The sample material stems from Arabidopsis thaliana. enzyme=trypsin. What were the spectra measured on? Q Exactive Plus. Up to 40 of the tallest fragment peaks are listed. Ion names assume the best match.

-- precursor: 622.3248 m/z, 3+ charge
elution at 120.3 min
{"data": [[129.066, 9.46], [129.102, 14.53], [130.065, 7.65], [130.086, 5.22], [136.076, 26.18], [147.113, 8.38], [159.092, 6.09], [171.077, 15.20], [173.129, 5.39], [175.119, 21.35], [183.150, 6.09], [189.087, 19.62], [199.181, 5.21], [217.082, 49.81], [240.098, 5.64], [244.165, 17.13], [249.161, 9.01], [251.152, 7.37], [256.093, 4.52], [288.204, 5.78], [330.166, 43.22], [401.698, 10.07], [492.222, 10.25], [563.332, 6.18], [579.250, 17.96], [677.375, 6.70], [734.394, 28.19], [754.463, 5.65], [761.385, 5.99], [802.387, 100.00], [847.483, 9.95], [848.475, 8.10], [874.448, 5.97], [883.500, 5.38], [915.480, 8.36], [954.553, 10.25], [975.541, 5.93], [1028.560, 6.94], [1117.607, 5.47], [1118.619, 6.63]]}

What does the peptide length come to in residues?
The peptide has 15 residues.

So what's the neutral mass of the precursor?
Neutral mass = 3 × (m/z − 1.00728) = 1863.953 Da.

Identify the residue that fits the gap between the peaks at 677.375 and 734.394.
A gap of 57.019 fits glycine (G), residue mass 57.021.

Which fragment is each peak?
- 175.12: y1
- 288.20: y2
- 563.33: y4
- 677.38: y5
- 734.39: y6
- 847.48: y7
- 975.54: y8
- 761.39: b6
- 249.16: a2
- 136.08: Y immonium

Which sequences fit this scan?
1. LYEQQVEQLGNFQLR: firm

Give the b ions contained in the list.
b6.

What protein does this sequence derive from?
Vacuolar protein sorting-associated protein 32 homolog 1 (VPS32.1, O82197), residues 69 to 83 (shared; other genes: 2).

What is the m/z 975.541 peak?
The annotation at m/z 975.541 is y8, which stands for the last 8 residues (QLGNFQLR), charge 1+.

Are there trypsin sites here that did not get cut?
No missed sites.